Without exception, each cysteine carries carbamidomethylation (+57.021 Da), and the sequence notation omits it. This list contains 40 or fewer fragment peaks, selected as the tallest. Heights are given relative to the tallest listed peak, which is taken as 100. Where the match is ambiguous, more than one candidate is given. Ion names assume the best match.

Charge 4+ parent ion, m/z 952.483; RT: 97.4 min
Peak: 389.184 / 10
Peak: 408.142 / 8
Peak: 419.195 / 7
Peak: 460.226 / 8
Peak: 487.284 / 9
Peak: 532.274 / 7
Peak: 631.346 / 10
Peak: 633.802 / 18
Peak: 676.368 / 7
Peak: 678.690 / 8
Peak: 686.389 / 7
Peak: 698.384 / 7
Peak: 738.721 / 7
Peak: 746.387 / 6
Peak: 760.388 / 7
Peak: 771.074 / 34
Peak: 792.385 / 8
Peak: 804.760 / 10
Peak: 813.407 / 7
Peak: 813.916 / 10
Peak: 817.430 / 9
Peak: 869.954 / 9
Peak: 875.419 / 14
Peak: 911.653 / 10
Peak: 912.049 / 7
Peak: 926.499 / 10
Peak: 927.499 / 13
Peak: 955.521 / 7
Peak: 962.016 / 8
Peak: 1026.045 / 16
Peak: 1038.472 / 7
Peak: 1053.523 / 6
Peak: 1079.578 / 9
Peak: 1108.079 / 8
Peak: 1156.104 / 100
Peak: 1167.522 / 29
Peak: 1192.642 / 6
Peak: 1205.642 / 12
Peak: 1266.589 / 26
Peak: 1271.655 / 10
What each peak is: PYQ internal = 389.184 | EDY internal = 408.142 | VGDF internal = 419.195 | y4 = 487.284 | b5 = 532.274 | b6 = 631.346 | PYQALL internal = 686.389 | y19^3 = 738.721 | y6 = 746.387 | b7 = 760.388 | y20^3 = 771.074 | y14^2 = 813.407 | y14^2 13C = 813.916 | y15^2 = 869.954 | b8 = 875.419 | y16^2 = 926.499 | y17^2 = 962.016 | y18^2 = 1026.045 | b9 = 1038.472 | y20^2 = 1156.104 | b10 = 1167.522 | y21^2 = 1205.642 | b11 = 1266.589
Rank 1: IVGDFVEDYEVMVPYQALLMIGHQVDVVCPDKK
Conf.: near certain, 99%
Competing matches: none
Chemical formula: C172H268N40O51S3 | Monoisotopic mass: 3805.8769 Da | Cleavages seen: 17 of 32 | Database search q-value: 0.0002 | Protein match: DJ-1/PfpI domain-containing protein (BJG266_LOCUS27997, A0A815B3R4) | Observed mass: 3805.903 Da | Cleavage: one end was not made by the enzyme | Residues whose order the peaks leave open: I1-F5, M20-V27, V28-C29, P30-K33

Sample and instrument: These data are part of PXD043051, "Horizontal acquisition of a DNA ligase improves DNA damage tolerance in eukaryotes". Biological source: Adineta vaga. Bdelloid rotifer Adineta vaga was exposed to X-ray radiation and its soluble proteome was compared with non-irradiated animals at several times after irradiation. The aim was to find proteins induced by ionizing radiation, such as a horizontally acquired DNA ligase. Conditions of this sample: material: whole animal soluble protein extract. Enzymatic digestion was performed using trypsin. Data were collected on timsTOF Pro.